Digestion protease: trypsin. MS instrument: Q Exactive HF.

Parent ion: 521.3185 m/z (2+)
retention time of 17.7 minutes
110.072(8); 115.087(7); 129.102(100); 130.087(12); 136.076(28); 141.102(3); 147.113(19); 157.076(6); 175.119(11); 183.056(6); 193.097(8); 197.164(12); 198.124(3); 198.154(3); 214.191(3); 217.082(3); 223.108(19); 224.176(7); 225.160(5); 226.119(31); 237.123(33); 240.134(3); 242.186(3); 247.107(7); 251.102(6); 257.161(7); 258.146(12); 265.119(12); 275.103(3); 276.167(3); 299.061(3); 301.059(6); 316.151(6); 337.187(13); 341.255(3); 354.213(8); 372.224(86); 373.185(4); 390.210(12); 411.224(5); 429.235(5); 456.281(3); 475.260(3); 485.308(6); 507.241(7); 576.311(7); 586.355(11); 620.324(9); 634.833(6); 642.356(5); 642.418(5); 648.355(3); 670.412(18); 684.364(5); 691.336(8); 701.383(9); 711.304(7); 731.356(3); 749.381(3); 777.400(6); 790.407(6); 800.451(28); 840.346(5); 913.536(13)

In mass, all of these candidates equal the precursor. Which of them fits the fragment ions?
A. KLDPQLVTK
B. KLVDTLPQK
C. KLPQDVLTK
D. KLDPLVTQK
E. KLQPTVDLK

Choose B, KLVDTLPQK. Totals of matched b and y ions: 4 for A, 11 for B, 4 for C, 4 for D and 4 for E.

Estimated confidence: 99%
Peak labels:
y1+	147.113
y3+	372.224
y4+	485.308
y5+	586.355
y6+	701.383
y7+	800.451
y8+	913.536
b2+	242.186
b3+	341.255
b4+	456.281
b6+	670.412
y1-H2O+	129.102
y1-NH3+	130.087
y2-H2O+	257.161
y2-NH3+	258.146
y3-H2O+	354.213
b2-H2O+	224.176
b2-NH3+	225.160
a2+	214.191
a6+	642.418
internal VDT	316.151
internal LVDT	429.235